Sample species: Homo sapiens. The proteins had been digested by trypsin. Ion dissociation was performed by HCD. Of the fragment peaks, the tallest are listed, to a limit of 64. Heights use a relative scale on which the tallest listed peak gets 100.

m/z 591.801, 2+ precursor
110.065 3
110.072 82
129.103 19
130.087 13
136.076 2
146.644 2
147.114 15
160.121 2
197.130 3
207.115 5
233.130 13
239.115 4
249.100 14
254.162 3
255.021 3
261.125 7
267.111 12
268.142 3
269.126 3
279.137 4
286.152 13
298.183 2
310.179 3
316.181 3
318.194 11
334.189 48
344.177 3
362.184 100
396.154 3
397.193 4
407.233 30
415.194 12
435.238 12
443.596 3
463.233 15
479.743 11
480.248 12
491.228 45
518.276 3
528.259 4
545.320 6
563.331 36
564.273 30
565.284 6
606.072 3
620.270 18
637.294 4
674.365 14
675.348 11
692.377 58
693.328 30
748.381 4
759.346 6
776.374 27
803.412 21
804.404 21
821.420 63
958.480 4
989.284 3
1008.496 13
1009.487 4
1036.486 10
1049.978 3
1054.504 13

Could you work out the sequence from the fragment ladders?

Precursor (2+) at m/z 591.801: neutral mass 1181.587 Da.

y ions: C-terminus first, starting mass water plus a proton (19.018):
y1 147.114: +128.096 = K
y2 310.179: +163.065 = Y
y3 407.233: +97.054 = P
y4 563.331: +156.098 = R
y5 692.377: +129.046 = E
y6 821.420: +129.043 = E
y7 958.480: +137.060 = H
Going from the last y ion to the whole peptide (MH+): 224.11 = a stretch that the mass alone does not identify

b ions, from the N-terminus, starting at a proton (1.007):
b? 362.184: +361.177 = a stretch that the mass alone does not identify
b? 491.228: +129.044 = E
b? 620.270: +129.042 = E
b? 776.374: +156.104 = R
b? 1036.486: +260.112 = a gap consistent with L/I + M(+15.99), or P + Y
Remaining mass between the last b ion and MH+ - H2O: 128.10 = K

What the steps support is (224.11 Da)HEERPYK; they leave the rest open.

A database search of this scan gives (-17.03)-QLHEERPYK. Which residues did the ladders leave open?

- (-17.03)-QL: calculated 224.116, observed 224.11
Calculated mass 1181.583 Da; observed 1181.587 Da.

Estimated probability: 99%
Ions assigned: 362.184 b3 | 110.072 imm H | 821.420 y6 | 692.377 y5 | 334.189 a3 | 491.228 b4 | 563.331 y4 | 407.233 y3 | 776.374 b6 | 803.412 y6-H2O | 129.103 y1-H2O | 620.270 b5 | 147.114 y1 | 463.233 a4 | 674.365 y5-H2O | 249.100 HE-H2O internal | 1008.496 a8 | 130.087 y1-NH3 | 233.130 PY-CO internal | 286.152 ER internal | 415.194 EER internal | 480.248 y7++ isotope | 267.111 HE internal | 675.348 y5-NH3 | 479.743 y7++ | 1036.486 b8 | 261.125 PY internal | 545.320 y4-H2O | 759.346 b6-NH3 | 207.115 b2-H2O | 958.480 y7 | 239.115 HE-CO internal | 748.381 a6 | 197.130 a2 | 254.162 RP internal | 344.177 b3-H2O | 310.179 y2 | 396.154 HEE internal | 268.142 ER-H2O internal | 136.076 imm Y